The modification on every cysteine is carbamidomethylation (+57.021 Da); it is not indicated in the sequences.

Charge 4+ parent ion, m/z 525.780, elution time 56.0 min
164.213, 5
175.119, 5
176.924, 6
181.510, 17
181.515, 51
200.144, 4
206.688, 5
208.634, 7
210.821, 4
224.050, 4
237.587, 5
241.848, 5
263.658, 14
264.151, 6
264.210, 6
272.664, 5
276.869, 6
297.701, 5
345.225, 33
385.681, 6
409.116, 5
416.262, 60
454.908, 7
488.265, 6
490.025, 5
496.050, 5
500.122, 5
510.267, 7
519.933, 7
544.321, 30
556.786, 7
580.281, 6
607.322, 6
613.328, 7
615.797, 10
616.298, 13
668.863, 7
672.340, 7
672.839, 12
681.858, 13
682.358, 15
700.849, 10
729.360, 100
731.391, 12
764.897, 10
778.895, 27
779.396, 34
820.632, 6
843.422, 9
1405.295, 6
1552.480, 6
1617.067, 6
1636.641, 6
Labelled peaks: 175.119 -> y1 +R, 345.225 -> y3 +GL, 416.262 -> y4 +A, 208.634 -> y4^2, 544.321 -> y5 +Q, 272.664 -> y5^2, 607.322 -> b6, 580.281 -> b11^2, 615.797 -> b12^2 +A, 672.340 -> b13^2 +L, 700.849 -> b14^2 +G, 729.360 -> b15^2 +G, 778.895 -> b16^2 +V, 264.151 -> y5-NH3^2, 616.298 -> b12^2 iso1, 779.396 -> b16^2 iso1
Matches: {"DALHGLSDVNHALGGVQAGLR": "confident"}
Mods: none
Formula: C89H146N30O29
Backbone bonds with an ion: 10 of 20
From protein: TIR domain-containing protein (CHLRE_06g278186v5, A0A2K3DP27)
Residues: 824-844
Organism: Chlamydomonas reinhardtii
Precursor neutral mass: 2099.091 Da
Order taken from the database: D1-L6, S7-H11, G19-L20

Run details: The sample analysed here came from Chlamydomonas reinhardtii. Proteolysis was carried out with trypsin. MS/MS acquired on Orbitrap Eclipse.